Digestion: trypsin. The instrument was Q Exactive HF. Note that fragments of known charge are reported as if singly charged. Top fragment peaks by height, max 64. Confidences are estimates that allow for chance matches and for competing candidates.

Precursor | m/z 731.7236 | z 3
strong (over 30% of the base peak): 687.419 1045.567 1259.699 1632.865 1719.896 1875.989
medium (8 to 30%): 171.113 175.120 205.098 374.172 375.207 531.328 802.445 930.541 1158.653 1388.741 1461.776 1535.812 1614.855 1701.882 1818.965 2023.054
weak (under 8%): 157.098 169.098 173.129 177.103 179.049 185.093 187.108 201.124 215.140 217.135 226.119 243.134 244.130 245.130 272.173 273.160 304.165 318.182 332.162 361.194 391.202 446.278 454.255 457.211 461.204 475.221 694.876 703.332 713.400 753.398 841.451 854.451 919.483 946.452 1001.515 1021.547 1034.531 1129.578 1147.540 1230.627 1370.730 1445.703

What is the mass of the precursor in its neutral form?
2192.149 Da, calculated as (m/z − 1.00728) × 3.

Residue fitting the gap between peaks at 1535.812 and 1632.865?
A gap of 97.053 fits proline (P), residue mass 97.053.

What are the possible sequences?
GIFGVSPFETIDKDGVGSLVR (0.99)

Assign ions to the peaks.
ion	m/z
int GV	157.098
int VS-18	169.098
b2	171.113
int SL-28	173.129
y1	175.120
int FG-28	177.103
int SP	185.093
int VS	187.108
int SL	201.124
int FG	205.098
int TI	215.140
int PF-28	217.135
int DK	244.130
int PF	245.130
int FGV	304.165
b3	318.182
int SPF	332.162
int PFE	374.172
b4	375.207
int SPFE	461.204
int PFET	475.221
y5	531.328
y7	687.419
y13^2	694.876
int PFETID	703.332
y8	802.445
y9	930.541
b20-17^2	1001.515
y10	1045.567
y11	1158.653
y12	1259.699
y13-18	1370.730
y13	1388.741
y14	1535.812
y15-18	1614.855
y15	1632.865
y16	1719.896
y17	1818.965
y18	1875.989
y19	2023.054

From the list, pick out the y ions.
y1, y5, y7, y8, y9, y10, y11, y12, y13, y14, y15, y16, y17, y18 and y19.